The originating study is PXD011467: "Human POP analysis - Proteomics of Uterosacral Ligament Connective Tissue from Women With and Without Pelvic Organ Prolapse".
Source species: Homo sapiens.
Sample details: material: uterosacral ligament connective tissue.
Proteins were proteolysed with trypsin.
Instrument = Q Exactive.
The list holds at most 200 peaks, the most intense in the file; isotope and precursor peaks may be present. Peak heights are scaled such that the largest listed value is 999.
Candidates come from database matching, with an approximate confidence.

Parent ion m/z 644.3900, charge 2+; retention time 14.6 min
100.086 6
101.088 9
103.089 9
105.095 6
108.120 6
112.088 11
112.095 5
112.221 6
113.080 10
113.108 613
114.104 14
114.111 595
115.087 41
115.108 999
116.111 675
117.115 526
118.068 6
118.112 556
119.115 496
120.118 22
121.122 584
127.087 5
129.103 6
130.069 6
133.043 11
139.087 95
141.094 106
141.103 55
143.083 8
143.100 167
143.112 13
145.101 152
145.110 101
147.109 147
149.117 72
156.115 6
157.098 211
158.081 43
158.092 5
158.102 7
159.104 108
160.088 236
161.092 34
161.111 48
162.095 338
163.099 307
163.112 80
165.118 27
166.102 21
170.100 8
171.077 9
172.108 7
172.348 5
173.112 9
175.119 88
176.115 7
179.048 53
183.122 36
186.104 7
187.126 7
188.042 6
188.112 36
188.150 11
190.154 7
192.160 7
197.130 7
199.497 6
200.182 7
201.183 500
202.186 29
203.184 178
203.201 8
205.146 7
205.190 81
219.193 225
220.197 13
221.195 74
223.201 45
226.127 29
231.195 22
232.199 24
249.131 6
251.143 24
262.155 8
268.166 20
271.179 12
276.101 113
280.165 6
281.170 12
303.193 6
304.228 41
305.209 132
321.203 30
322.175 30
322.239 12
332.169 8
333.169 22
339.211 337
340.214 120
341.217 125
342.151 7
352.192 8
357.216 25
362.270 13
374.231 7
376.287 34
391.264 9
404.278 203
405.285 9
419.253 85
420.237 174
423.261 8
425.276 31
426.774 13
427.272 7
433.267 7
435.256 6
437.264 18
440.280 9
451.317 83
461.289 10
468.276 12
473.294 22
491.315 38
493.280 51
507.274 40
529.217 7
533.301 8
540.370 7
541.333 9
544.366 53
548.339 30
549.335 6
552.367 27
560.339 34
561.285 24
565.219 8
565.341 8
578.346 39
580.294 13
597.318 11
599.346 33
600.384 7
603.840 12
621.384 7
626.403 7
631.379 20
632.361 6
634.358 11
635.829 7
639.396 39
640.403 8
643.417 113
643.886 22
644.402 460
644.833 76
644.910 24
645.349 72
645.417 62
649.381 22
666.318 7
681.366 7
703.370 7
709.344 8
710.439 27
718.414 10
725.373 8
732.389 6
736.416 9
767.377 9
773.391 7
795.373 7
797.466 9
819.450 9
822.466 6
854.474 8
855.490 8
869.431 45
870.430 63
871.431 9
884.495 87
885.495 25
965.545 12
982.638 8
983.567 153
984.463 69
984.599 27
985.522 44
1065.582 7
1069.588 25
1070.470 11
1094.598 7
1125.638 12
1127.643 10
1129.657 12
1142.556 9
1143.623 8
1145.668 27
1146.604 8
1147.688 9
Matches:
- [iTRAQ8plex]-VSSSATK[iTRAQ8plex] [0.55]
- [iTRAQ8plex]-VSSASTK[iTRAQ8plex] [0.35]
Fragment assignments (first sequence): 115.108 reporter ion, 116.111 reporter ion, 113.108 reporter ion, 114.111 reporter ion, 121.122 reporter ion, 118.112 reporter ion, 117.115 reporter ion, 119.115 reporter ion, 404.278 b(1), 884.495 y(6), 451.317 y(1), 578.346 b(3), 491.315 b(2), 560.339 b(3)-H2O, 376.287 a(1), 552.367 y(2), 710.439 y(4), 885.495 y(6) iso1, 120.118 reporter ion, 473.294 b(2)-H2O, 114.104 reporter ion, 718.414 b(5)-H2O, 736.416 b(5), 797.466 y(5), 405.285 b(1) iso1, 819.450 b(6)-H2O